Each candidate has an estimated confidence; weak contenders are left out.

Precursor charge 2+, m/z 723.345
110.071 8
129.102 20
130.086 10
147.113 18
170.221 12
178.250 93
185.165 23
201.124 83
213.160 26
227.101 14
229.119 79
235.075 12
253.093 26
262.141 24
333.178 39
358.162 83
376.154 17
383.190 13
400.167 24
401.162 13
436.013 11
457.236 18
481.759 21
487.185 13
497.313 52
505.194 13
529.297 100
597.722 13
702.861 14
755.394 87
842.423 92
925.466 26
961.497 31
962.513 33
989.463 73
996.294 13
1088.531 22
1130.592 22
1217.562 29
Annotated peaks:
  147.113 y1 +K
  262.141 y2 +D
  333.178 y3 +A
  529.297 y5 +PV
  755.394 y7 +PE
  842.423 y8 +S
  989.463 y9 +M(ox)
  1088.531 y10 +V
  1217.562 y11 +E
  229.119 b2 +VE
  358.162 b3 +E
  457.236 b4 +V
  129.102 y1-H2O
  130.086 y1-NH3
  925.466 y9-CH4SO
  201.124 a2
  235.075 internal M(ox)S
  376.154 internal EVM(ox)
  383.190 internal PVAD
  505.194 internal EEVM(ox)
Ranking:
1) VEEVM(ox)SPEPVADK [99%]
Formula: C61H100N14O24S | Calculated monoisotopic mass: 1444.6756 Da | Share of listed intensity explained: 65% | Bonds covered: 9 of 12

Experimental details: The sample under study is from Moorella thermoacetica ATCC 39073. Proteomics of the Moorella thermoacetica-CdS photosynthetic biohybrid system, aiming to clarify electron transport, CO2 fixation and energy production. Conditions of this sample: strain: ATCC 39073. Enzymatic digestion was performed using trypsin. The mass spectrometer used was Orbitrap Fusion Lumos, with HCD as the fragmentation method.